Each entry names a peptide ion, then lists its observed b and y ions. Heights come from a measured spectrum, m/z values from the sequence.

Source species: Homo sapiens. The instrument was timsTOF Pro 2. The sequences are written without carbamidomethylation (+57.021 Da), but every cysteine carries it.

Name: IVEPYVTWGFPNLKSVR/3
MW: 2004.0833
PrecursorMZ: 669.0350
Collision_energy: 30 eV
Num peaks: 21
213.160 293 b2
274.187 906 y2
342.202 679 b3
361.219 440 y3
407.251 533 y7++
509.296 480 y9++
602.318 999 b5
602.335 559 y10++
652.859 546 y11++
702.393 426 y12++
716.441 519 y6
783.925 133 y13++
813.494 533 y7
832.451 293 y14++
896.973 360 y15++
946.507 839 y16++
960.562 320 y8
988.514 320 b8
1017.584 506 y9
1203.663 373 y10
1304.711 440 y11

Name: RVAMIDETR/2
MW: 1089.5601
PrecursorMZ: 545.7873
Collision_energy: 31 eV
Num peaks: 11
276.167 183 y2
327.214 166 b3
405.209 533 y3
458.254 816 b4
571.338 183 b5
686.365 433 b6
764.361 183 y6
815.408 200 b7
835.398 999 y7
916.456 716 b8
934.466 166 y8

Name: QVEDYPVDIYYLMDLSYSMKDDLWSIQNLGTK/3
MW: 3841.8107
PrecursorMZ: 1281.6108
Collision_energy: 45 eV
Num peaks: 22
357.177 939 b3
418.266 131 y4
472.204 642 b4
580.327 155 y10++
635.267 999 b5
660.367 357 y6
732.320 143 b6
824.922 678 y14++
860.484 428 y8
868.438 131 y15++
949.969 595 y16++
1046.563 523 y9
1107.541 166 y19++
1173.061 523 y20++
1274.674 119 y11
1311.135 333 y22++
1389.701 274 y12
1392.667 285 y23++
1449.209 583 y24++
1506.722 285 y25++
1604.783 131 y27++
1686.314 119 y28++

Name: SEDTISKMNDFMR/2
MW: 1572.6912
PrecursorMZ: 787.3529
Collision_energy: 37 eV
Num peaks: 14
217.082 999 b2
332.109 648 b3
433.157 878 b4
453.228 756 y3
546.241 338 b5
568.255 972 y4
633.273 135 b6
682.298 472 y5
761.368 270 b7
813.338 540 y6
941.433 338 y7
1028.465 729 y8
1121.478 526 b10
1141.549 459 y9

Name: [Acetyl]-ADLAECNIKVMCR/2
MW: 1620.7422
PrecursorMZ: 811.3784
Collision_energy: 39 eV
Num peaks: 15
335.150 176 y2
342.166 831 b3
413.203 772 b4
466.190 999 y3
542.246 395 b5
565.258 445 y4
693.353 411 y5
806.438 403 y6
929.403 235 b8
1080.511 336 y8
1156.567 185 b10
1209.554 201 y9
1280.591 638 y10
1287.607 378 b11
1393.675 227 y11

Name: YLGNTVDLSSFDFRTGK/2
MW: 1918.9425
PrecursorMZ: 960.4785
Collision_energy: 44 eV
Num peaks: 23
277.155 555 b2
305.182 522 y3
334.176 999 b3
448.219 710 b4
461.283 111 y4
549.267 111 b5
608.352 133 y5
648.335 511 b6
723.378 511 y6
763.362 611 b7
870.447 833 y7
876.446 255 b8
957.479 422 y8
1044.511 255 y9
1157.595 621 y10
1197.579 289 b11
1272.622 222 y11
1312.606 477 b12
1371.690 122 y12
1459.674 255 b13
1472.738 233 y13
1615.775 111 b14
1643.802 577 y15

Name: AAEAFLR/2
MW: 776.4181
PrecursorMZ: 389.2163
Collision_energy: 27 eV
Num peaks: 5
175.119 203 y1
272.124 152 b3
288.203 999 y2
343.161 128 b4
435.271 67 y3

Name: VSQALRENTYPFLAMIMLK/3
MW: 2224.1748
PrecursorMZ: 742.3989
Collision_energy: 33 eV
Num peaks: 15
391.237 984 y3
500.265 500 b9++
504.321 470 y4
532.306 764 y9++
581.796 191 b10++
613.837 162 y10++
655.389 147 b6
703.857 925 b12++
706.399 881 y6
819.483 602 y7
956.015 999 y16++
983.500 543 b17++
999.522 617 b9
1063.604 735 y9
1162.585 749 b10

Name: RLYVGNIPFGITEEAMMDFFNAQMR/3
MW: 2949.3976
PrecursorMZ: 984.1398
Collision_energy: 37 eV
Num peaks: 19
434.218 410 y3
505.255 606 y4
532.324 639 b4
559.311 999 b10++
645.775 180 y10++
681.294 639 y11++
766.366 180 y6
795.420 753 b14++
816.473 180 b7
830.938 508 b15++
1019.492 328 b18++
1028.462 426 y8
1067.973 786 y18++
1117.615 590 b10
1259.101 508 b22++
1290.543 344 y10
1361.580 737 y11
1388.650 328 b24++
1660.869 540 b15

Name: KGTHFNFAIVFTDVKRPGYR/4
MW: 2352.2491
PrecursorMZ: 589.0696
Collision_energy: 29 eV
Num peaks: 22
343.174 755 b6++
388.730 536 y6++
416.709 171 b7++
424.230 634 b4
438.264 414 y7++
452.227 755 b8++
492.257 487 y4
495.778 158 y8++
508.769 256 b9++
546.301 353 y9++
558.303 999 b10++
571.299 646 b5
619.836 353 y10++
669.370 938 y11++
685.342 646 b6
725.912 487 y12++
761.430 268 y13++
776.453 463 y6
834.965 122 y14++
875.521 256 y7
903.447 268 b8
1016.531 122 b9

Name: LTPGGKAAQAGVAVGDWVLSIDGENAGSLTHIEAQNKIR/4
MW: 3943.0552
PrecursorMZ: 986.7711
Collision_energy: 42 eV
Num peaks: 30
476.764 488 b11++
526.298 329 b12++
554.815 318 y9++
561.817 409 b13++
658.399 318 y5
696.404 114 b8
697.375 386 b16++
733.907 114 y13++
790.415 522 b17++
824.462 114 b9
826.447 522 y15++
839.949 511 b18++
858.479 318 y7
919.479 818 y17++
952.521 431 b11
976.993 522 y18++
1033.535 386 y19++
1077.051 511 y20++
1122.627 454 b13
1133.593 318 y21++
1183.127 125 y22++
1276.167 999 y23++
1362.191 522 y25++
1393.743 114 b16
1411.725 114 y26++
1447.244 114 y27++
1466.807 125 y13
1537.844 136 y14
1560.807 545 y30++
1678.891 454 b18

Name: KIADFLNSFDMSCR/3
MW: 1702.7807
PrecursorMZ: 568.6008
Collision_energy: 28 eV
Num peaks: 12
422.182 534 y3
428.250 116 b4
445.243 116 b8++
553.222 697 y4
575.319 511 b5
668.249 488 y5
688.403 999 b6
802.446 569 b7
815.317 267 y6
889.478 441 b8
902.349 128 y7
1016.392 558 y8